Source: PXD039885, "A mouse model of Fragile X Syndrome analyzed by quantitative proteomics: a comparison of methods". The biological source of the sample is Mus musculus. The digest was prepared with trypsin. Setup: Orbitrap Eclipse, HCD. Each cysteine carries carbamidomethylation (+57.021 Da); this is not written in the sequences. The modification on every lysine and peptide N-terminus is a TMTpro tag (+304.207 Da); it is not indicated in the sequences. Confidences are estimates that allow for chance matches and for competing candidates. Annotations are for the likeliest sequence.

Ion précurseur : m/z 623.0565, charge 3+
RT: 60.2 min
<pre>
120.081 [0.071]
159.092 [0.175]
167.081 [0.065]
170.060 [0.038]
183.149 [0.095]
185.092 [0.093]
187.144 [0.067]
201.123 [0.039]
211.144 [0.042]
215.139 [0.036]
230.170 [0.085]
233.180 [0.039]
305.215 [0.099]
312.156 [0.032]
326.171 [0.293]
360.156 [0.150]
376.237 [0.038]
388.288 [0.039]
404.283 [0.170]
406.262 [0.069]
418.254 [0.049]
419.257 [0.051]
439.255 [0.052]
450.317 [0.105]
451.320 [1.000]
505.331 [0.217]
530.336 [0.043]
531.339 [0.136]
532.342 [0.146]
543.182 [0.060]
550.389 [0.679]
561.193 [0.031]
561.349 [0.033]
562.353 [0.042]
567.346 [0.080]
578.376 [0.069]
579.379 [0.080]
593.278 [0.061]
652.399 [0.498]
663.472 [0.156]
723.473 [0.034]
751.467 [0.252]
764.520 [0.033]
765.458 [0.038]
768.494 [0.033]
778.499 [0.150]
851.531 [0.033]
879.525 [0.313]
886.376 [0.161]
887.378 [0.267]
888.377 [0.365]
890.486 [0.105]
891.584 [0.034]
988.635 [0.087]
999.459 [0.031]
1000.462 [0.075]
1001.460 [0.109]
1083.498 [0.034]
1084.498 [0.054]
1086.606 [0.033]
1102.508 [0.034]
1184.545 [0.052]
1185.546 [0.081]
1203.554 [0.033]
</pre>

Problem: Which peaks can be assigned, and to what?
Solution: {"y1": 451.32, "y2": 550.39, "b3": 652.40, "b5": 879.53, "internal PLD": 326.17, "b4": 751.47, "b2": 505.33, "y3": 663.47, "y4": 778.50, "cleaved tag": 305.22, "internal PL-CO": 183.15, "y6": 988.64, "imm. F": 120.08, "b1": 406.26, "internal PLDL": 439.26, "internal PL": 211.14, "a4": 723.47, "y5": 891.58, "a5": 851.53}

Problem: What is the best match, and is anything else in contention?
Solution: TVFVQPLDLVK (prob. 0.99)

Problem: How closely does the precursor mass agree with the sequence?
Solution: Calculated m/z: 623.0565; error: +0.1 ppm.

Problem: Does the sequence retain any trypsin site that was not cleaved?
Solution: The peptide contains none.

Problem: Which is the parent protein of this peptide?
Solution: Mitochondrial 2-oxoglutarate/malate carrier protein (Slc25a11, Q9CR62), residues 36 to 46.